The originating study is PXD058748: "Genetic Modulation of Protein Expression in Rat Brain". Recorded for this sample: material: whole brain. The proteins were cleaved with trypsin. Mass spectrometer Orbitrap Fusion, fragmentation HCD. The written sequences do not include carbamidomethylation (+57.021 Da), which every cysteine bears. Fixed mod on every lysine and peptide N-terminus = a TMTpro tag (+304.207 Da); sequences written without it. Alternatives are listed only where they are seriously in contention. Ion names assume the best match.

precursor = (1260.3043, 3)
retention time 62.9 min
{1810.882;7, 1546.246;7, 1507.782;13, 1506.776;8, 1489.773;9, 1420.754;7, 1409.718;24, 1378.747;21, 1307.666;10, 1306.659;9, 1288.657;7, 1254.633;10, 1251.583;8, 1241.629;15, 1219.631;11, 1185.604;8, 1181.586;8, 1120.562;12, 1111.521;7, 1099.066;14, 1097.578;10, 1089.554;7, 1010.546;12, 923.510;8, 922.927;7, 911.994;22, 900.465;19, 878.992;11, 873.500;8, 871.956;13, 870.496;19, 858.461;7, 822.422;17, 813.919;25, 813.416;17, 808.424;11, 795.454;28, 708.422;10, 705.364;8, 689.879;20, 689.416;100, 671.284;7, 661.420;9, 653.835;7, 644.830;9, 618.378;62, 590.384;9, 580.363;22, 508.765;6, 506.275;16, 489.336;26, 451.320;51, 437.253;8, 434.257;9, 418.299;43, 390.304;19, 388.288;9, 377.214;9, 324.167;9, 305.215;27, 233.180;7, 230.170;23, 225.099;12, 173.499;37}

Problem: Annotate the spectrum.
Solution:
* 225.099 = SH internal
* 305.215 = whole tag
* 324.167 = SHV internal
* 390.304 = a1
* 418.299 = b1
* 437.253 = ISHV internal
* 451.320 = y1
* 489.336 = b2
* 580.363 = y2
* 590.384 = a3
* 618.378 = b3
* 661.420 = a4
* 689.416 = b4
* 705.364 = y11(2+)
* 708.422 = y3
* 795.454 = y4
* 813.416 = b13-H2O(2+)
* 813.919 = b13-H2O(2+) isotope
* 822.422 = b13(2+)
* 871.956 = b14(2+)
* 873.500 = b6
* 900.465 = b15(2+)
* 923.510 = y5
* 1010.546 = y6
* 1089.554 = b19-H2O(2+)
* 1097.578 = y7
* 1120.562 = b8
* 1185.604 = b21(2+)
* 1219.631 = b9
* 1241.629 = y9
* 1254.633 = precursor-NH3(3+)
* 1288.657 = b10-H2O
* 1306.659 = b10
* 1307.666 = b10 isotope
* 1409.718 = y11
* 1506.776 = b12
* 1507.782 = b12 isotope

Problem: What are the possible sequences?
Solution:
1) LAEAPSCSVSISHVGPIADSSPAGSSSQSQEK (prob. 99%)

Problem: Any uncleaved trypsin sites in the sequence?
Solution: Missed cleavages: none.

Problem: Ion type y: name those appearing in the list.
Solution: y1, y2, y3, y4, y5, y6, y7, y9 and y11.

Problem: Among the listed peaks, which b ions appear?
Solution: b1, b2, b3, b4, b6, b8, b9, b10, b12, b13, b14, b15 and b21.

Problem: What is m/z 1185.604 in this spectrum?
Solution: What appears at m/z 1185.604 is b21(2+), namely the first 21 residues (LAEAPSCSVSISHVGPIADSS), charge 2+.